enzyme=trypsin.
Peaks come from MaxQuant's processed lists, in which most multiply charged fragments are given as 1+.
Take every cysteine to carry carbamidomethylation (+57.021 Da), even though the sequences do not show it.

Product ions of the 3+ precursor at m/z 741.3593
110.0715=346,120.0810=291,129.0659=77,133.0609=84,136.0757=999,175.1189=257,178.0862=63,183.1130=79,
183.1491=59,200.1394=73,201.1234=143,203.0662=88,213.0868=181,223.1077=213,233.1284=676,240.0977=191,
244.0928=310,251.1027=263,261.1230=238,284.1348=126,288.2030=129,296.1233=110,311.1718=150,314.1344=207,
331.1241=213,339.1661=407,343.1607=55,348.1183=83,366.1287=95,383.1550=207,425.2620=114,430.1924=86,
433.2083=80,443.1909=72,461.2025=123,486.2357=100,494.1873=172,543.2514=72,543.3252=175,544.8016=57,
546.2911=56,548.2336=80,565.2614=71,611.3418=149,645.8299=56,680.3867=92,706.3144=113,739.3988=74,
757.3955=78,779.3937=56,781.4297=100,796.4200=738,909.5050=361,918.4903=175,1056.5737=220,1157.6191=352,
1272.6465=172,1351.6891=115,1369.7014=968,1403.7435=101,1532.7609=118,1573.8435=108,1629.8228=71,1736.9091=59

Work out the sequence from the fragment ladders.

Precursor record: m/z 741.3593 | charge 3+ | neutral mass 2221.056 Da.

Take water plus a proton (19.018) as the start and read the y series from the C-terminus:
y1 175.1189: +156.1011 = R
y2 288.2030: +113.0841 = L/I
y3 425.2620: +137.0590 = H
y4 611.3418: +186.0798 = W
y5 739.3988: +128.0570 = Q
y6 796.4200: +57.0212 = G
y7 909.5050: +113.0850 = L/I
y8 1056.5737: +147.0687 = F
y9 1157.6191: +101.0454 = T
y10 1272.6465: +115.0274 = D
y11 1369.7014: +97.0549 = P
y12 1532.7609: +163.0595 = Y
y13 1629.8228: +97.0619 = P
The last y ion falls 592.24 short of MH+, which corresponds to an unread stretch

b series, read from the N-terminus, starting from a proton (1.007):
b2 251.1027: +250.0954 = possibly S + Y
b3 366.1287: +115.0260 = D
b4 494.1873: +128.0586 = Q

Across the two ladders, b 494.1873 to the complement of y 1629.8228: 99.06 = V

Sequence with mass gaps: <250.0954>DQVPYPDTFLGQWHLR. Any L could be I.

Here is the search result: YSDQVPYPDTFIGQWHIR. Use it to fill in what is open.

The gap of 250.0954 is YS, calculated 250.095.
Whole peptide: calculated 2221.059 Da, measured 2221.056.

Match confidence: 99%
Interpreted peaks: 110.0715 = imm. H, 120.0810 = imm. F, 136.0757 = imm. Y, 175.1189 = y1, 203.0662 = int. SD, 213.0868 = int. PD, 223.1077 = a2, 233.1284 = int. PY-28, 244.0928 = int. DQ, 251.1027 = b2, 261.1230 = int. PY, 288.2030 = y2, 296.1233 = int. PDT-18, 314.1344 = int. PDT, 331.1241 = int. SDQ, 343.1607 = int. DQV, 348.1183 = b3-18, 366.1287 = b3, 425.2620 = y3, 430.1924 = int. SDQV, 461.2025 = int. PDTF, 494.1873 = b4, 611.3418 = y4, 739.3988 = y5, 779.3937 = y6-17, 796.4200 = y6, 909.5050 = y7, 1056.5737 = y8, 1157.6191 = y9, 1272.6465 = y10, 1351.6891 = y11-18, 1369.7014 = y11, 1532.7609 = y12, 1629.8228 = y13